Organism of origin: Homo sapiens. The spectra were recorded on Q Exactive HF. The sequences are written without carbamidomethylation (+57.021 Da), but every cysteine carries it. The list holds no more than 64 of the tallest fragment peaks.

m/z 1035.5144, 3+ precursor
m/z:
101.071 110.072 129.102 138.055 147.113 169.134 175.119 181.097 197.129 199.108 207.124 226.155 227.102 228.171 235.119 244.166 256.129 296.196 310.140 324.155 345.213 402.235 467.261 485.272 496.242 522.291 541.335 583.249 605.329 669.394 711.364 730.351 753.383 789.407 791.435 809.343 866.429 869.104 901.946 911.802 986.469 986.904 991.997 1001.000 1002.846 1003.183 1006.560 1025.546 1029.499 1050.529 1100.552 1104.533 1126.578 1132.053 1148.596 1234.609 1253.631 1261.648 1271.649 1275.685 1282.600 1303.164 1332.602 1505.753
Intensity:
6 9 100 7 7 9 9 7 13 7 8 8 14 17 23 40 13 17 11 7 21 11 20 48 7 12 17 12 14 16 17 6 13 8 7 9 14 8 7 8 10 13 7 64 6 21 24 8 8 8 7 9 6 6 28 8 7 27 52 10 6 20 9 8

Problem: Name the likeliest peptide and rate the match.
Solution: SSVKT[Phospho]PEPVVPTAPEPHPTTSTDQPVTPK, strong, 95%

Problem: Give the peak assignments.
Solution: 101.071 is immonium Q | 110.072 is immonium H | 129.102 is y1-H2O | 147.113 is y1 | 169.134 is internal PV-CO | 181.097 is internal PT-H2O | 197.129 is internal PV | 199.108 is internal PT | 207.124 is internal PH-CO | 226.155 is y2-H2O | 227.102 is internal PE | 228.171 is internal VK | 235.119 is internal PH | 244.166 is y2 | 256.129 is b3-H2O | 296.196 is internal PVV | 324.155 is internal PEP | 345.213 is y3 | 402.235 is b4 | 485.272 is b5-H3PO4 | 496.242 is internal PTAPE | 522.291 is internal PEPVV | 541.335 is y5 | 583.249 is b5 | 669.394 is y6 | 711.364 is b7-H3PO4 | 753.383 is y14^2 | 809.343 is b7 | 866.429 is y16^2 | 901.946 is y17^2 | 991.997 is y19-H2O^2 | 1001.000 is y19^2 | 1002.846 is p-H3PO4^3 | 1003.183 is p-H3PO4^3 iso1 | 1006.560 is b10-H3PO4 | 1029.499 is p-H2O^3 | 1050.529 is y20^2 | 1104.533 is b10 | 1148.596 is y22^2 | 1253.631 is y12-H2O | 1261.648 is y24^2 | 1271.649 is y12 | 1275.685 is b13-H3PO4 | 1282.600 is b24^2 | 1303.164 is y25-H3PO4^2 | 1505.753 is y14